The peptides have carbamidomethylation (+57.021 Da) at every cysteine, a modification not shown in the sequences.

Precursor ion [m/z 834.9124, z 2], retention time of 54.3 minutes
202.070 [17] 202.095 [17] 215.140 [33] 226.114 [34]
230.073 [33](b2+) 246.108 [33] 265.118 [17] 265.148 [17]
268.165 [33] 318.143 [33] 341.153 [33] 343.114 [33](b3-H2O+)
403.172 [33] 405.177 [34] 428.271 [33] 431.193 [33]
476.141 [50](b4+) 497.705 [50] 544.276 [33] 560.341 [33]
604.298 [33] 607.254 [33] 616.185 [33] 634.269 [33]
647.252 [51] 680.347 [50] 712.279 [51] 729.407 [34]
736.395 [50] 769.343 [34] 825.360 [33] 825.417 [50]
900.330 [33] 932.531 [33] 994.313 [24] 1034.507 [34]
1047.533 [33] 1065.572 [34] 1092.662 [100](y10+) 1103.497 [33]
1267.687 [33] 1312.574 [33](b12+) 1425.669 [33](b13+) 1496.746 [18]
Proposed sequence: DNMDTGTEVIVHLPK - weak; or DGFQRRSLQDFSGR - very weak
More than one sequence is compatible with the scan.

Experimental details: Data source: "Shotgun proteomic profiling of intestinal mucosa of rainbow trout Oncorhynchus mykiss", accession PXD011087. Sample from Oncorhynchus mykiss. Posterior intestinal mucosa scraped, pooled from 3 fish, lysed in urea/thiourea/CHAPS buffer, FASP digestion with trypsin/Lys-C, iRT peptides spiked; microflow C18 LC on TripleTOF 5600+, information-dependent acquisition (Top-40) for library, SWATH for quantification. Proteins were proteolysed with trypsin. Measured on TripleTOF 5600.